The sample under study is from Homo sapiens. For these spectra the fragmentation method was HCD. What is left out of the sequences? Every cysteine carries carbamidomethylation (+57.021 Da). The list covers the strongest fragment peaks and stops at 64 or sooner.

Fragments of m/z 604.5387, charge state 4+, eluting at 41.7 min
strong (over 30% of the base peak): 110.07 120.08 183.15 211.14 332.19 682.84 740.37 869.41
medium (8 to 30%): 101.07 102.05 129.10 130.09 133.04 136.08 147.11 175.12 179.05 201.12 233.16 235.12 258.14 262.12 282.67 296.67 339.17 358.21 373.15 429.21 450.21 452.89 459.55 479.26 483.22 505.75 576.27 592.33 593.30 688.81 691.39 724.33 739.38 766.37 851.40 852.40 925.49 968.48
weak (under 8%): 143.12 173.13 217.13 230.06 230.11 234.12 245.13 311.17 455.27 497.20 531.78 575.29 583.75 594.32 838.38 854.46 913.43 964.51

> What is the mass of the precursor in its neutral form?
2414.126 Da; that is (m/z − 1.00728) times 4.

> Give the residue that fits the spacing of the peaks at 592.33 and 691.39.
Difference 99.06, in line with valine (V) (residue mass 99.07).

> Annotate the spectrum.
{"147.11": "y1 +K", "332.19": "y3 +GQ", "479.26": "y4 +F", "593.30": "y5 +N", "740.37": "y6 +F", "869.41": "y7 +E", "968.48": "y8 +V", "211.14": "b2 +PL", "358.21": "b3 +F", "455.27": "b4 +P", "592.33": "b5 +H", "296.67": "b5++", "691.39": "b6 +V", "964.51": "b8 +LC", "688.81": "b11++ +HN[Deamidated]C", "459.55": "b11+++", "724.33": "b12++ +A", "483.22": "b12+++", "838.38": "b14++ +VE", "129.10": "y1-H2O", "130.09": "y1-NH3", "258.14": "y2-NH3", "576.27": "y5-NH3", "851.40": "y7-H2O", "183.15": "a2", "217.13": "int FP-CO", "234.12": "int FN-CO", "235.12": "int PH", "245.13": "int FP", "262.12": "int FN", "101.07": "Imm-Q", "102.05": "Imm-E", "110.07": "Imm-H", "120.08": "Imm-F", "133.04": "Imm-C(cam)"}

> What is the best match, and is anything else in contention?
PLFPHVLCHN[Deamidated]CAVEFNFGQK
Confidence: very high, 99%

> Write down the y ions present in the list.
y1, y3, y4, y5, y6, y7 and y8.

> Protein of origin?
Heterogeneous nuclear ribonucleoprotein U (HNRNPU, Q00839), residues 443 to 462.

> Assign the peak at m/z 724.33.
m/z 724.33 is due to b12++, that is, the first 12 residues (PLFPHVLCHNCA), charge 2+.

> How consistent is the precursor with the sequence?
Compared with the calculated m/z (604.5398), the error amounts to -1.8 ppm.